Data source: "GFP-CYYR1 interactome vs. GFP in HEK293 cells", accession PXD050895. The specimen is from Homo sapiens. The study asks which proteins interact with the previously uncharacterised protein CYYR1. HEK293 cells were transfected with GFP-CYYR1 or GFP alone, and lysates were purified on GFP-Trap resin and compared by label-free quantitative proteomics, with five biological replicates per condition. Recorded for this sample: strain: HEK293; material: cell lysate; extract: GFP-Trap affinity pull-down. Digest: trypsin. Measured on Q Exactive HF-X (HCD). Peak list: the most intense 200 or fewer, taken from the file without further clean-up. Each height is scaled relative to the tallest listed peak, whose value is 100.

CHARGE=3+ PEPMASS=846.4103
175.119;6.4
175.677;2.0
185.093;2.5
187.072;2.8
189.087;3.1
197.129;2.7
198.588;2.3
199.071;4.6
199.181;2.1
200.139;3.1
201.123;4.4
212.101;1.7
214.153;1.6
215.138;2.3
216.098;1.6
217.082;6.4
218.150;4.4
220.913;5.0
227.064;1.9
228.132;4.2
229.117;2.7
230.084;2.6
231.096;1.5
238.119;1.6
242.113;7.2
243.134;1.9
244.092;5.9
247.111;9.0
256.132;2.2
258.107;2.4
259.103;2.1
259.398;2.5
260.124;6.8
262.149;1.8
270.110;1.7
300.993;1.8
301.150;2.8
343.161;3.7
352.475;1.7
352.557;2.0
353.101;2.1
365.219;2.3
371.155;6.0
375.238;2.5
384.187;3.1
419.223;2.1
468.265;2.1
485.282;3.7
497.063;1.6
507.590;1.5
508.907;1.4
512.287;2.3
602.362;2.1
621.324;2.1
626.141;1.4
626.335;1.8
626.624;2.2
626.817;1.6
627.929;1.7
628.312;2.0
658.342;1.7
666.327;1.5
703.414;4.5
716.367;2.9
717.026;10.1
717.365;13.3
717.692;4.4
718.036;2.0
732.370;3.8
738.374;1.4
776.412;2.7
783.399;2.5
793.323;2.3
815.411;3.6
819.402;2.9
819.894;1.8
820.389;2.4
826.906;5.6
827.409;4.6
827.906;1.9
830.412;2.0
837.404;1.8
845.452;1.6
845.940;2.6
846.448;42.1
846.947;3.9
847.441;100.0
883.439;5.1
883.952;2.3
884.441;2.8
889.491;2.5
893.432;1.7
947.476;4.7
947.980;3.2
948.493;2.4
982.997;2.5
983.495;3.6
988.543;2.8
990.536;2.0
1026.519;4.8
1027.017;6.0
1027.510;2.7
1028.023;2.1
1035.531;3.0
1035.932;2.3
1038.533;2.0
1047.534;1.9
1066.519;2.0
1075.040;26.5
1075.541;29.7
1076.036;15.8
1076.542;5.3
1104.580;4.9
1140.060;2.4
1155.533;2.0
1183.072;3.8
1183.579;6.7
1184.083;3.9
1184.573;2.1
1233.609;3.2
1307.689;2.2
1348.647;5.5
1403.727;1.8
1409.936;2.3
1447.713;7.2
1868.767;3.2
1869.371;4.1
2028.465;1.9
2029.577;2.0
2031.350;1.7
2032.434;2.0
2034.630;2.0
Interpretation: TASEPSAQLSYASTGREFAAFFAK
Estimated confidence: 0.90
Modifications: none | Elemental formula: C114H169N29O37 | Error: -5.7 ppm | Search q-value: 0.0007 | From protein: Exocyst complex component 4 (EXOC4, Q96A65) | Residues: 408-431 | Neutral mass: 2536.209 Da | Order not fixed by the main ion series: T1-A2, Y11-A20, A23-K24
Ions assigned: 1075.541 y20++ M+1; 1075.040 y20++; 1076.036 y20++ M+2; 242.113 b3-H2O; 260.124 b3; 1183.579 y22++ M+1; 1027.017 y19++ M+1; 371.155 b4-H2O; 826.906 y15++; 1076.542 y20++ M+3; 883.439 y16++; 1026.519 y19++; 947.476 y17++; 827.409 y15++ M+1; 201.123 y2-NH3; 218.150 y2; 1184.083 y22++ M+2; 1183.072 y22++; 983.495 y18++ M+1; 947.980 y17++ M+1; 384.187 internal PSAQ; 200.139 y2-H2O; 1027.510 y19++ M+2; 783.399 y14++; 982.997 y18++; 512.287 y4; 365.219 y3; 256.132 internal PSA; 1066.519 y20-NH3++; 827.906 y15++ M+2; 238.119 internal PSA-H2O